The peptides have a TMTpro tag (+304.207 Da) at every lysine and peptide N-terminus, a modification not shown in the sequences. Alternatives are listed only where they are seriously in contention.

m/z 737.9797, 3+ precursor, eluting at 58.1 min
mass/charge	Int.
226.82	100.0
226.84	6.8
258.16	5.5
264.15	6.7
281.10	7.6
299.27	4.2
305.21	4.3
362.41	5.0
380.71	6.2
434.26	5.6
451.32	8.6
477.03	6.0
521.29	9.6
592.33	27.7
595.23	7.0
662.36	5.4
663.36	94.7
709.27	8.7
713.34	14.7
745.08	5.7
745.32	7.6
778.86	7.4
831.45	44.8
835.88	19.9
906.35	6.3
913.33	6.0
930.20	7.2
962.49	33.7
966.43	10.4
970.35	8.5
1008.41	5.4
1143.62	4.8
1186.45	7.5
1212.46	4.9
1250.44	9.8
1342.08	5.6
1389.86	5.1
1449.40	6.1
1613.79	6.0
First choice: ESAAPAMPGHDGMGGM[+15.9949]GGMM
Confidence: 75%
Other possibilities: ESAAPAMPGHDGMGGMGGM[+15.9949]M (15%); ESAAPAMPGHDGMGGMGGMM[+15.9949] (5%)
Taxon: Bdellovibrio bacteriovorus
Peaks accounted for for the leading candidate: y2 = 281.10; y13 = 1250.44; b1 = 434.26; b2 = 521.29; b3 = 592.33; b4 = 663.36; b6 = 831.45; b7 = 962.49; b12^2 = 713.34; b13^2 = 778.86; b15^2 = 835.88; b18^2 = 966.43; y13-CH4SO = 1186.45; int PGHDGM = 595.23; intact tag = 305.21

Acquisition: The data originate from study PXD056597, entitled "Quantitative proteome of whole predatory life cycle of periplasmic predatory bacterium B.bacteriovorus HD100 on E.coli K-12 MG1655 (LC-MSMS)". Species: Bdellovibrio bacteriovorus HD100. Recorded for this sample: strain: HD100 and K-12 MG1655; material: cell pellet; genotype: wild type; medium: Ca/HEPES buffer. Cleavage enzyme: trypsin. Source instrument: Orbitrap Fusion Lumos.